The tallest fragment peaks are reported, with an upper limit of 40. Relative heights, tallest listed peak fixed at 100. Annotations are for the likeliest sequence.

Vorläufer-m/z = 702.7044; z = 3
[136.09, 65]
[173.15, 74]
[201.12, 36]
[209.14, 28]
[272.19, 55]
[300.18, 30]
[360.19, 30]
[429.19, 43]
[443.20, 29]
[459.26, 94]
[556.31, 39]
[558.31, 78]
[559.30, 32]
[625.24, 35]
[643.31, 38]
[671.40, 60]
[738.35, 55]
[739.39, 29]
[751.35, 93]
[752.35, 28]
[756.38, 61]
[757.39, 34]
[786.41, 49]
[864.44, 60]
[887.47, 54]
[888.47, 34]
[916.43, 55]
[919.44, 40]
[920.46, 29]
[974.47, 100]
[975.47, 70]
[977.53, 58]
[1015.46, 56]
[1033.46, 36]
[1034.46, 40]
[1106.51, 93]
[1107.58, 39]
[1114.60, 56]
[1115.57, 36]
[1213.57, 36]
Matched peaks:
974.47,y9
459.26,y4
558.31,y5
975.47,y9 iso1
136.09,imm Y
756.38,b7
671.40,y6
738.35,b7-H2O
887.47,y8
786.41,y7
919.44,b8
556.31,b5
643.31,b6
1033.46,b9
625.24,b6-H2O
888.47,y8 iso1
757.39,b7 iso1
559.30,y5 iso1
360.19,y3
739.39,b7-H2O iso1
920.46,b8 iso1
443.20,b4
209.14,b2
Best hit: AHAYLSLYNVSTDLVVANR (confidence 0.99)
Formula: C94H148N26O29
Calculated mass: 2105.0906 Da
Cleavages seen: 14 of 18
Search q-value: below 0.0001
Species: Trichodesmium erythraeum
Observed mass: 2105.091 Da

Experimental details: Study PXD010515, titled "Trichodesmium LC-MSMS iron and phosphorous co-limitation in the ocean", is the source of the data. Derived from Trichodesmium erythraeum IMS101. Sample conditions: strain: IMS101. The protease here was trypsin. Instrument | Orbitrap Fusion. Fragments were measured at unit resolution, so match them within 0.5 m/z.